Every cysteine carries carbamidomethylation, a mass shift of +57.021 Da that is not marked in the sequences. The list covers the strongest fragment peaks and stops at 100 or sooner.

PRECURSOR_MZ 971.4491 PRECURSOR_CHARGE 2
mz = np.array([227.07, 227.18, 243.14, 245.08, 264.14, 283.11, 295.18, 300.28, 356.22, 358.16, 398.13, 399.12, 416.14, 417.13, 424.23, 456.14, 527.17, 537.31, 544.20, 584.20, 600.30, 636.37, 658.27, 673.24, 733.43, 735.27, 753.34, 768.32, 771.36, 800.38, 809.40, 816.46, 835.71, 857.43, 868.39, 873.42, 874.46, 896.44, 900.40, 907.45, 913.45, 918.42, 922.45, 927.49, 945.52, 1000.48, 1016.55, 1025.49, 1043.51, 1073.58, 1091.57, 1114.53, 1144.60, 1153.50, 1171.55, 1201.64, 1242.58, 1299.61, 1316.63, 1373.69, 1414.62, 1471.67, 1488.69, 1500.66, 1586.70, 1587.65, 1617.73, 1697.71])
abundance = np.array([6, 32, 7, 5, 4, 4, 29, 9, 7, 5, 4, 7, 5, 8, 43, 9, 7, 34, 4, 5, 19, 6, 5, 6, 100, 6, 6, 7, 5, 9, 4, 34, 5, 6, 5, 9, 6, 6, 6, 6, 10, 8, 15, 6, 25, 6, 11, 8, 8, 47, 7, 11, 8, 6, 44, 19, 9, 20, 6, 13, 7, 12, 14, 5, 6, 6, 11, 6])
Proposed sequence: IIEDGDGAGAET[Phospho]PVIENR[Label:13C(6)] - high
PTMs: phosphorylation on T12 and a heavy SILAC label on R18
Share of listed intensity explained: 76%
Protein match: Isoform 5 of Pericentriolar material 1 protein (PCM1, Q15154-5)
Protein positions: 1546-1563
Neutral mass: 1940.884 Da
Assignments: y6 = 733.43 | y10-H3PO4 = 1073.58 | y10 = 1171.55 | y3 = 424.23 | y4 = 537.31 | y7-H3PO4 = 816.46 | b2 = 227.18 | y2 = 295.18 | y8-H3PO4 = 945.52 | y12 = 1299.61 | y12-H3PO4 = 1201.64 | precursor-H3PO4^2 = 922.45 | y15-H3PO4 = 1488.69 | y14-H3PO4 = 1373.69 | y14 = 1471.67 | y9-H3PO4 = 1016.55 | y16-H3PO4 = 1617.73 | y9 = 1114.53 | y11 = 1242.58 | y11-H3PO4 = 1144.60 | y8-H2O = 1025.49 | y8 = 1043.51 | internal EDGD = 417.13 | b3 = 356.22 | y13 = 1414.62 | internal IE = 243.14 | y13-H3PO4 = 1316.63 | y5 = 636.37 | b8-H2O = 753.34 | internal ED-H2O = 227.07 | y16-H2O = 1697.71 | y7-H2O = 896.44 | y15 = 1586.70 | b8 = 771.36 | b15-H2O = 1500.66 | internal IED = 358.16 | internal ED = 245.08

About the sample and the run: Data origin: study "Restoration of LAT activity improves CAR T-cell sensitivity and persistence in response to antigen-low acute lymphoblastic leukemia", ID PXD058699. Source organism: Homo sapiens. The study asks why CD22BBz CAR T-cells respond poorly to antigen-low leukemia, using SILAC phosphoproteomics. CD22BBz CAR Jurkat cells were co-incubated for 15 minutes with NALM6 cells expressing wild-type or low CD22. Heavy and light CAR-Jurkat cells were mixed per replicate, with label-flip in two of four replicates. The sample: strain: Jurkat (CD22BBz CAR clone) co-incubated with NALM6; material: cells; time: 15 min co-incubation; extract: phosphopeptides (TiO2 and Fe-NTA enrichment); fraction: high pH fraction 5. The peptides result from digestion with trypsin. Which instrument and fragmentation? Q Exactive HF-X and HCD.